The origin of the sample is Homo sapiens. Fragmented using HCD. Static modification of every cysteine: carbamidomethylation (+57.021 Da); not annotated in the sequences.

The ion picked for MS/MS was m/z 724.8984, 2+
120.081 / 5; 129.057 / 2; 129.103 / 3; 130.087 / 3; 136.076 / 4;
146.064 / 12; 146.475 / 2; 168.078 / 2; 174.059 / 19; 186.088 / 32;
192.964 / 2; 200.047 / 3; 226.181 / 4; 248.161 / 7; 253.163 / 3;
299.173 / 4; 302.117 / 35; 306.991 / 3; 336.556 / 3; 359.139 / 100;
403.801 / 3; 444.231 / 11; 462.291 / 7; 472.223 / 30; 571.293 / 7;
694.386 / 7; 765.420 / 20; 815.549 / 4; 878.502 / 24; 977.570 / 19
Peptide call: (+42.01)-MQGIVIAMTTITK 0.99
Modified residues: acetylation on the N-terminus; Chemical formula: C63H113N15O19S2; Calculated monoisotopic mass: 1447.7779 Da; Intensity explained: 89%; Cleavages seen: 9 of 12; Organism: Homo sapiens; Measured neutral mass: 1447.782 Da; Order not fixed by the main ion series: M8-T9, T10-I11, T12-K13
Peak annotations:
y1-H2O: 129.103
y1-NH3: 130.087
a1: 146.064
b1: 174.059
int QG: 186.088
y2: 248.161
int QGI: 299.173
b2: 302.117
b3: 359.139
a4: 444.231
y4: 462.291
b4: 472.223
b5: 571.293
y6: 694.386
y7: 765.420
y8: 878.502
y9: 977.570